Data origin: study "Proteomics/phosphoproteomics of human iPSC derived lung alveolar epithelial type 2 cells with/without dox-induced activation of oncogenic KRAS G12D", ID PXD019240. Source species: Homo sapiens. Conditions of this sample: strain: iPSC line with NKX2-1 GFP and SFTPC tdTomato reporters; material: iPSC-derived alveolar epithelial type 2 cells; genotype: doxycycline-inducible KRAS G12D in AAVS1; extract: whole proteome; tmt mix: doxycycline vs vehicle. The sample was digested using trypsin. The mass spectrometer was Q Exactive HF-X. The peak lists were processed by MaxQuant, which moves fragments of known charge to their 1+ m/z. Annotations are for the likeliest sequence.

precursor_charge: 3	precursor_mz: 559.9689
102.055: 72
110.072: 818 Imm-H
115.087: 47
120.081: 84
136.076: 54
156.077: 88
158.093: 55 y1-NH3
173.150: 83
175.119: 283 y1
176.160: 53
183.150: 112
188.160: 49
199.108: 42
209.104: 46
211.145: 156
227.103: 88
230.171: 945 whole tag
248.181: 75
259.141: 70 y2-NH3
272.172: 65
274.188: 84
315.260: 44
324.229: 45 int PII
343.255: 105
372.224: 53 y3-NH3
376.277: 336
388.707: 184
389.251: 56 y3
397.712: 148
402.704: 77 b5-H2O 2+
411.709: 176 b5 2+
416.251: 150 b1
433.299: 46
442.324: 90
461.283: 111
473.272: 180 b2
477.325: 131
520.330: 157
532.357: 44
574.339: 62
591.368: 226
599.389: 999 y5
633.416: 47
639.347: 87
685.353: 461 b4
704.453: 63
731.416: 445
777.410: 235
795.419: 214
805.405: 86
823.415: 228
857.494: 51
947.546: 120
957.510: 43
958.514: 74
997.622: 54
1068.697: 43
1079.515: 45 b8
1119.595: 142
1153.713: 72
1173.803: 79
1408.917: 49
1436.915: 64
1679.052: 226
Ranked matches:
#1 (+229.16)-WGPN(+0.98)HAADPIITR, probability 0.98
Elemental formula: C73[13C]4H117N20[15N]O21
Precursor mass error: +0.7 ppm
Matched intensity: 45%
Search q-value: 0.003
Source protein: ADP-ribose pyrophosphatase, mitochondrial (NUDT9, Q9BW91)
Protein's organism: Homo sapiens
Precursor neutral mass: 1676.885 Da